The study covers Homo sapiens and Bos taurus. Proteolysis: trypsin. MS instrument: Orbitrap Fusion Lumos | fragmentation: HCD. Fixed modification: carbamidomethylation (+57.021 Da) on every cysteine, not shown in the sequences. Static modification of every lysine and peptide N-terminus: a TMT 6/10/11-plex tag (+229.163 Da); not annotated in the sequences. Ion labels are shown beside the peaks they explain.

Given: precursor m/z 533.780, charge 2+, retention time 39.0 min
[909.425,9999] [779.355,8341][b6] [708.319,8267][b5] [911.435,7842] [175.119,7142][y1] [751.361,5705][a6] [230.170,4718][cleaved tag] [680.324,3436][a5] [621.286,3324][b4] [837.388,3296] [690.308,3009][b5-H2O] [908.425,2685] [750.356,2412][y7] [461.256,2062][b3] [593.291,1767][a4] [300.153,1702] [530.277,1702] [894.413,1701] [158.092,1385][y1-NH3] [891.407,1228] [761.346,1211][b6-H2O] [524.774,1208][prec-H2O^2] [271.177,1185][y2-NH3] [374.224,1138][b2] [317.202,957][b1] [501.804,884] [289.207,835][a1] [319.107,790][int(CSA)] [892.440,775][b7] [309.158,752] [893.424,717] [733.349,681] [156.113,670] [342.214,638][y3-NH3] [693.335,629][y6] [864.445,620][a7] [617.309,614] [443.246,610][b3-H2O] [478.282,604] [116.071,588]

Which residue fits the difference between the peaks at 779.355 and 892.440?
Between the peaks lies a gap of 113.085, matching leucine or isoleucine (L/I), for which the residue mass is 113.084.

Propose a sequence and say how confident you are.
SGSCSAIR
Assignment confidence: 99%

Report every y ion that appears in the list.
y1, y6 and y7.

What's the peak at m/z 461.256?
m/z 461.256 is assigned as b3, that is, the first 3 residues (SGS), charge 1+.